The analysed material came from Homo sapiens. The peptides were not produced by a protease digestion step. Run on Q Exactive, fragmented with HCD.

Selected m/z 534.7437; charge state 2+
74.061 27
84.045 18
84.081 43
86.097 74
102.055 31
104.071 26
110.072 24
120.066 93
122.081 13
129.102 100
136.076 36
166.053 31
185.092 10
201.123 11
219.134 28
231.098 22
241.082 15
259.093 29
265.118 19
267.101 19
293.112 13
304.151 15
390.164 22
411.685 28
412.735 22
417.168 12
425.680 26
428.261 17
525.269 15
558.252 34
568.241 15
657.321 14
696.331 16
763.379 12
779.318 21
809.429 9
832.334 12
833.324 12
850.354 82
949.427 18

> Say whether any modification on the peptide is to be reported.
No, none to report.

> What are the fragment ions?
120.066,y1 +T
219.134,y2 +V
293.112,b2 +YE
779.318,b6
390.164,b6^2
850.354,b7 +A
425.680,b7^2
949.427,b8 +V
102.055,y1-18
201.123,y2-18
833.324,b7-17
417.168,b7-17^2
265.118,a2
74.061,imm T
84.045,imm E-18
84.081,imm K-17
136.076,imm Y

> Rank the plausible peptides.
* YEKENDAVT: secure

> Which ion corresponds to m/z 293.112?
The ion b2 gives the peak at m/z 293.112; it corresponds to the first 2 residues (YE), charge 1+.

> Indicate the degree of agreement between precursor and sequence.
Computed m/z 534.7458, giving -4.0 ppm error.

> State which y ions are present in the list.
y1 and y2.